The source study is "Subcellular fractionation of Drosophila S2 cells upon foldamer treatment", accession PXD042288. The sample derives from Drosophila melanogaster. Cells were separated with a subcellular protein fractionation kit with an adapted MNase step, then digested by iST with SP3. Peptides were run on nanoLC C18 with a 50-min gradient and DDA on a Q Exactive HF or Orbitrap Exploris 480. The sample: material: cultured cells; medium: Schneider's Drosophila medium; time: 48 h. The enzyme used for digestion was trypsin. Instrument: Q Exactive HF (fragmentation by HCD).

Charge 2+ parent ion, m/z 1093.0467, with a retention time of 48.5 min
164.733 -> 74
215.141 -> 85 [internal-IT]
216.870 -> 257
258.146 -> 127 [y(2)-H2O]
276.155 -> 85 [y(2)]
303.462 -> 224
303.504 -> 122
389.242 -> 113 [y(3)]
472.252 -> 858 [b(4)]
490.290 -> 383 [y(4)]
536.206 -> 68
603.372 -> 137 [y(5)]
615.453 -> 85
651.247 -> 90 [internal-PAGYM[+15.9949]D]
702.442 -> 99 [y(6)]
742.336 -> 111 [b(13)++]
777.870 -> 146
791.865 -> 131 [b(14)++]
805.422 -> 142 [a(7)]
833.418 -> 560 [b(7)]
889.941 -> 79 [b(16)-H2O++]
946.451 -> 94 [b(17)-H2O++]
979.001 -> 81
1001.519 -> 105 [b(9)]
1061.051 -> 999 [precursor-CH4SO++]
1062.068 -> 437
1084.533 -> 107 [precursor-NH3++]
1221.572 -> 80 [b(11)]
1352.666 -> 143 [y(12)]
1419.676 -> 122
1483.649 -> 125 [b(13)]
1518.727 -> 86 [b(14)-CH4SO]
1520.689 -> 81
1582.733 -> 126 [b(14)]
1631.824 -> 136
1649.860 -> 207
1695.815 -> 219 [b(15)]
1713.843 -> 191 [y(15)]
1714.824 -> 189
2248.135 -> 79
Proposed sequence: VRTDPTYPAGYM[+15.9949]DVITLEK (0.99)
PTMs: oxidation on M12
Elemental formula: C97H153N23O32S
Calculated monoisotopic mass: 2184.0773 Da
Precursor mass error: +0.7 ppm
Protein: Small ribosomal subunit protein eS4 (RpS4, P41042)
Residues: 76-94
Organism: Drosophila melanogaster
Residues whose order the peaks leave open: V1-D4, P5-Y7, P8-A9, G10-Y11, M12-D13, E18-K19